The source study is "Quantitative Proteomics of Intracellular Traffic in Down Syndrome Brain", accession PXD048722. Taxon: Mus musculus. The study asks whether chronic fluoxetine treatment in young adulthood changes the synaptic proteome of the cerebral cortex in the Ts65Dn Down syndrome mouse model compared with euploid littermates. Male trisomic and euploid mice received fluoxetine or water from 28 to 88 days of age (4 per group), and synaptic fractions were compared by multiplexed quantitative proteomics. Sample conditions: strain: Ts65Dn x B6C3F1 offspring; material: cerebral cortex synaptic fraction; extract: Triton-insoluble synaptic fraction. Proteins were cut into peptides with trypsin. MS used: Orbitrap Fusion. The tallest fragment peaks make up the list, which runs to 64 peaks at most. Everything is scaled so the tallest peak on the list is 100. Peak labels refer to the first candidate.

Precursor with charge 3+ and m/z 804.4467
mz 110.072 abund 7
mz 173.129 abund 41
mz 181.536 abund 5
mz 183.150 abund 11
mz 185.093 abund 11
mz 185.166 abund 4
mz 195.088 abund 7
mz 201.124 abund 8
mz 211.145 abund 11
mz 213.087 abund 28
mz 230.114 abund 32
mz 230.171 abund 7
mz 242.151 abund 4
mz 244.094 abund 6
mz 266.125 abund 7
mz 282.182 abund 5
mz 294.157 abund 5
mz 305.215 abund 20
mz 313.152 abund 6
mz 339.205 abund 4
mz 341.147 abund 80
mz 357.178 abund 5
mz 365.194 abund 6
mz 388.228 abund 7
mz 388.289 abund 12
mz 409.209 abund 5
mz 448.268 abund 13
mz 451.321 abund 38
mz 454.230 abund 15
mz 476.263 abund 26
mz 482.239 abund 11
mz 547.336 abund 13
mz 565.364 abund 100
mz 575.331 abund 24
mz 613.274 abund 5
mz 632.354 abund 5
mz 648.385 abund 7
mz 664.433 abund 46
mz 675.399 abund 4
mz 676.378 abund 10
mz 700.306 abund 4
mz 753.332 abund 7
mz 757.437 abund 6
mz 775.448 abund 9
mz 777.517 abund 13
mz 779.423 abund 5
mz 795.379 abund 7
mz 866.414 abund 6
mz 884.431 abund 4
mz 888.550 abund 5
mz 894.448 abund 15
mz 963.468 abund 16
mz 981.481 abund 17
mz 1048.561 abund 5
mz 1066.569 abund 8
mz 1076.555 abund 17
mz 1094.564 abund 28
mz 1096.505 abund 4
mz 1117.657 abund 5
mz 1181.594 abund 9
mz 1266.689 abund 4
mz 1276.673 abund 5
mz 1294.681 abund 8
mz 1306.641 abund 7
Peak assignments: 565.36 -> y2 | 341.15 -> internal PDQ | 664.43 -> y3 | 173.13 -> a2 | 451.32 -> y1 | 213.09 -> internal PD | 1094.56 -> b11 | 476.26 -> internal PLAGH | 575.33 -> internal PLAGHV | 305.22 -> whole tag | 1076.56 -> b11-H2O | 454.23 -> internal LPDQ | 777.52 -> y4 | 183.15 -> internal PL-CO | 211.15 -> internal PL | 185.09 -> internal PD-CO | 676.38 -> b7 | 1181.59 -> b12 | 775.45 -> b8 | 1294.68 -> b13 | 1066.57 -> a11 | 201.12 -> b2 | 266.13 -> internal AGH | 110.07 -> imm(H) | 388.23 -> b8++ | 195.09 -> internal GH | 648.39 -> a7 | 757.44 -> b8-H2O | 244.09 -> internal DQ | 365.19 -> internal AGHV | 357.18 -> internal DQL | 1117.66 -> y7 | 282.18 -> internal PLA | 888.55 -> y5-NH3 | 1276.67 -> b13-H2O | 294.16 -> internal GHV | 339.21 -> internal PLAG | 1266.69 -> a13 | 242.15 -> internal QL
Candidate: TVPLAGHVGFDSLPDQLVNK[TMTpro]
Certainty: very high, 99%
Formula: C103[13C]7H176N26[15N]2O32 | Precursor mass error: +0.1 ppm | Intensity explained: 75% | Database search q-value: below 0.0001 | Source protein: Septin-6 (Septin6, Q9R1T4) | Species: Mus musculus | Measured neutral mass: 2410.318 Da | Order not fixed by the main ion series: T1-V2, P3-H7, G9-D11, P14-Q16